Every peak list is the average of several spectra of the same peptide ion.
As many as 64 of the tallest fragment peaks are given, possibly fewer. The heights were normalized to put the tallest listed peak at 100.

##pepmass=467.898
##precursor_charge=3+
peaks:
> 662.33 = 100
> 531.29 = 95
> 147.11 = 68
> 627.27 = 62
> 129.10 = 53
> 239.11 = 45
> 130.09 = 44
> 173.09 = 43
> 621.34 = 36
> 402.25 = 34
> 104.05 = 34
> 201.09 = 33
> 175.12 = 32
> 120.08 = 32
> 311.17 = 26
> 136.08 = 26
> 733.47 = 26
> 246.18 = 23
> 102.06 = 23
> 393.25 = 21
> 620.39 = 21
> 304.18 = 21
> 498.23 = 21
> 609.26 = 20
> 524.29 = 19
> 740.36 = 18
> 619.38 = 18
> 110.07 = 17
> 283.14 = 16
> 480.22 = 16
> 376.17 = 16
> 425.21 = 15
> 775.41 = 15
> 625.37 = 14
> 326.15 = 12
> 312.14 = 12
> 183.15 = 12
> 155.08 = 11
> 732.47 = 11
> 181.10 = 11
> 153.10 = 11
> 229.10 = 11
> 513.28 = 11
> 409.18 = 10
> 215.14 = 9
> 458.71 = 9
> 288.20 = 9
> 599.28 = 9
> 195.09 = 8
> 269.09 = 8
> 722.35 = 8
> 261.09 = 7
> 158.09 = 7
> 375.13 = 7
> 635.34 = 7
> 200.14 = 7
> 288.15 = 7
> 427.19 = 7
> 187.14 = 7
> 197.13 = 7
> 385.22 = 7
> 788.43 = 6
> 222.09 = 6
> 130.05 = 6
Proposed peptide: THSTAEIMENIR (prob. 0.99)
Chemical formula: C57H96N18O21S
Calculated mass: 1400.6718 Da
Matched intensity: 52%
Marked peaks: 662.33 = y5, 531.29 = y4, 627.27 = b6, 239.11 = b2, 173.09 = TA internal, 402.25 = y3, 104.05 = immonium M, 201.09 = AE internal, 175.12 = y1, 102.06 = immonium E, 498.23 = b5, 609.26 = b6-H2O, 740.36 = b7, 110.07 = immonium H, 480.22 = b5-H2O, 775.41 = y6, 326.15 = b3, 155.08 = TA-H2O internal, 513.28 = y4-H2O, 409.18 = b4-H2O, 288.20 = y2, 599.28 = a6, 722.35 = b7-H2O, 261.09 = ME internal, 158.09 = y1-NH3, 375.13 = MEN internal, 427.19 = b4, 385.22 = y3-NH3

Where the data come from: The sample originates from Escherichia coli. The data were collected using HCD fragmentation.